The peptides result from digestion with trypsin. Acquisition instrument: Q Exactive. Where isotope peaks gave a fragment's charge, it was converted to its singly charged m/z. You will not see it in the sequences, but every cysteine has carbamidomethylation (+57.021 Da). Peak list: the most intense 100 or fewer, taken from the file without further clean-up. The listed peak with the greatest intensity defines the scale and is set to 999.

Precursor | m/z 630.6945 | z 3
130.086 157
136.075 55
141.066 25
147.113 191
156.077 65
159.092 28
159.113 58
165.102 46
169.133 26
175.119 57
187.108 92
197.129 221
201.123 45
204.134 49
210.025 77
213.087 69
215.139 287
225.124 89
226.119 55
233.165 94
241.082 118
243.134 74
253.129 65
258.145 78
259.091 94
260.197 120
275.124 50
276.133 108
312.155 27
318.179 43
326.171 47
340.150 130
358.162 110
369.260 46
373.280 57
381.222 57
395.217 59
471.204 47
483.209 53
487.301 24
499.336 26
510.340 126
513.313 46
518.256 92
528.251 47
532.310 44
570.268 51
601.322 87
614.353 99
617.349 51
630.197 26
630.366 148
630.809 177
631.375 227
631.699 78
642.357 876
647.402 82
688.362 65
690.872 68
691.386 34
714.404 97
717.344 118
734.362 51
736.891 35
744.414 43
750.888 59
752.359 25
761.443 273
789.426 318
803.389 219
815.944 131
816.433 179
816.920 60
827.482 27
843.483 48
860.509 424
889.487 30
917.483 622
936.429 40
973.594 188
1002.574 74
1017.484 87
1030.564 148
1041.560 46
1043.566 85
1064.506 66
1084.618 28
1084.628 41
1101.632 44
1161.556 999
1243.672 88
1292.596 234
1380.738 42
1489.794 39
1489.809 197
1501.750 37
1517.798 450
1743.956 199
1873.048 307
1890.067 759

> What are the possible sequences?
RVLSGEFQIVNHHLLK (firm)

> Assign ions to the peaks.
147.113 -> y1 | 260.197 -> y2 | 373.280 -> y3 | 510.340 -> y4 | 647.402 -> y5 | 761.443 -> y6 | 381.222 -> y6^2+ | 860.509 -> y7 | 973.594 -> y8 | 487.301 -> y8^2+ | 369.260 -> b3 | 513.313 -> b5 | 642.357 -> b6 | 789.426 -> b7 | 395.217 -> b7^2+ | 917.483 -> b8 | 1030.564 -> b9 | 1243.672 -> b11 | 1380.738 -> b12 | 690.872 -> b12^2+ | 1517.798 -> b13 | 815.944 -> b14^2+ | 1743.956 -> b15 | 130.086 -> y1-NH3 | 744.414 -> y6-NH3 | 843.483 -> y7-NH3 | 1084.628 -> y9-NH3 | 750.888 -> b13-NH3^2+ | 889.487 -> a8 | 1002.574 -> a9 | 1489.809 -> a13 | 1890.067 -> prec | 201.123 -> internal LS | 258.145 -> internal LSG | 275.124 -> internal HH | 276.133 -> internal FQ

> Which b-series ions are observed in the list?
b3, b5, b6, b7, b8, b9, b11, b12, b13, b14 and b15.

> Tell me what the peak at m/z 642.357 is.
The ion b6 gives the peak at m/z 642.357; it corresponds to the first 6 residues (RVLSGE), charge 1+.